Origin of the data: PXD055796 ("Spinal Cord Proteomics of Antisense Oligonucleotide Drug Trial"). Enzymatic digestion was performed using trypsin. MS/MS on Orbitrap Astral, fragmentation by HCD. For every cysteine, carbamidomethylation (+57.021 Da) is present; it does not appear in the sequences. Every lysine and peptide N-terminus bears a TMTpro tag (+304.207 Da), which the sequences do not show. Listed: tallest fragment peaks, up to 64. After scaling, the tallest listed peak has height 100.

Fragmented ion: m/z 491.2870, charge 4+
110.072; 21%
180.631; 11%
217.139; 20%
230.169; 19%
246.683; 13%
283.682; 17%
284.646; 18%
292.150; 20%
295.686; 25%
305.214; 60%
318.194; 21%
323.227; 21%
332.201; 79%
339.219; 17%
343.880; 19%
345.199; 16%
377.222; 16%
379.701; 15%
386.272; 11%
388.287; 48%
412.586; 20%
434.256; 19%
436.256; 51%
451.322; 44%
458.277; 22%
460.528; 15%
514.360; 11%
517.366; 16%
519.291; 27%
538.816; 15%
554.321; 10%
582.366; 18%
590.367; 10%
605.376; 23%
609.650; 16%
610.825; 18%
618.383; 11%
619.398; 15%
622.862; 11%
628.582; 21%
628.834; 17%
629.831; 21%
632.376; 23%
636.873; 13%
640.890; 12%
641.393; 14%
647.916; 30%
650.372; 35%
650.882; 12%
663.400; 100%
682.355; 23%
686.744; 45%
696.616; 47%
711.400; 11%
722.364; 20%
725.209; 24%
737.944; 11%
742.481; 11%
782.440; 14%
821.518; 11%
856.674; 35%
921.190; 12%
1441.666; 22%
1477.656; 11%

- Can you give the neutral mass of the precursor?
  1961.119 Da, calculated as (m/z − 1.00728) × 4.

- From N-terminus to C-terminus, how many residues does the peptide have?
  Length: 9 residues.

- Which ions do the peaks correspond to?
  y1 (451.322) | y2++ (283.682) | y3 (663.400) | y3++ (332.201) | y5++ (605.376) | y6++ (640.890) | b1 (436.256) | b3 (682.355) | b6++ (650.372) | y6-NH3++ (632.376) | b2-CH4SO (519.291) | tag ion (305.214) | y6++ iso1 (641.393)

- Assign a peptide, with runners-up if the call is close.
  MM(ox)VANKPDK [0.98]

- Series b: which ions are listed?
  b1, b3 and b6.

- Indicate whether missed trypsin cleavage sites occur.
  Missed sites: 0.

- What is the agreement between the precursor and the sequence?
  With a calculated m/z of 491.2888, the error comes to -3.6 ppm.

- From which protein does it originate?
  Sorting nexin-2 (SNX2, O60749), residues 434 to 442.